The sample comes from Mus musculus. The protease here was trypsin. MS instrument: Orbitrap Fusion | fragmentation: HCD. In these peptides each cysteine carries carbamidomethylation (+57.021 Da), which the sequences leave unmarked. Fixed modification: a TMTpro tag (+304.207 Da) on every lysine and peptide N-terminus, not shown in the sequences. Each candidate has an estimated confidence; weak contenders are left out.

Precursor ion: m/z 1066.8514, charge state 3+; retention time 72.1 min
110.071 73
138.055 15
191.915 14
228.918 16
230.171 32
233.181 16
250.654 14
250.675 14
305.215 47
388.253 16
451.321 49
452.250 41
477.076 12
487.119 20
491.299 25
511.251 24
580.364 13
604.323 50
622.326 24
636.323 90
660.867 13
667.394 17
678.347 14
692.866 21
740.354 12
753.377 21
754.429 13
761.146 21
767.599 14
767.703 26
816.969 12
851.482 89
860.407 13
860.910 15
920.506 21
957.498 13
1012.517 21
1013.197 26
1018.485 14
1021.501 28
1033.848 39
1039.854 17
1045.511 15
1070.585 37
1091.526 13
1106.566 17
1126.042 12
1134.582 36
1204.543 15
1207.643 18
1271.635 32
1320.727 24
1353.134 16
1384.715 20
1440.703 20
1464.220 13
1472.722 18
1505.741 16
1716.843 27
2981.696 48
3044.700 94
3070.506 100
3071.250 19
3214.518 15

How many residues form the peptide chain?
23 amino acid residues.

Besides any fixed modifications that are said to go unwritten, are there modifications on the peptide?
Yes, the peptide carries oxidation on M1 and phosphorylation on S18.

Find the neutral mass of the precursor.
Multiplying (m/z − 1.00728) by 3 gives a neutral mass of 3197.532 Da.

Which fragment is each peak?
451.321 is y1 +K, 580.364 is y2 +E, 667.394 is y3 +S, 754.429 is y4 +S, 851.482 is y5 +P, 1018.485 is y6 +S(+79.97), 1204.543 is y8 +AD, 452.250 is b1 +M(+15.99), 678.347 is b3 +PE, 1021.501 is b6 +TNQ, 1134.582 is b7 +L, 1271.635 is b8 +H, 636.323 is b8++, 1384.715 is b9 +L, 692.866 is b9++, 920.506 is y6-H3PO4, 1106.566 is y8-H3PO4, 1505.741 is y12-H3PO4, 753.377 is y12-H3PO4++, 1716.843 is y14-H3PO4, 957.498 is b6-CH4SO, 1070.585 is b7-CH4SO, 1207.643 is b8-CH4SO, 1320.727 is b9-CH4SO, 1045.511 is prec-CH4SO+++, 110.071 is Imm-H, 305.215 is whole tag

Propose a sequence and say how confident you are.
M(+15.99)PETNQLHLPNPSSQADS(+79.97)PSSEK, probability 0.99

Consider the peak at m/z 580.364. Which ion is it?
The identity of the m/z 580.364 peak is y2: the last 2 residues (EK), charge 1+.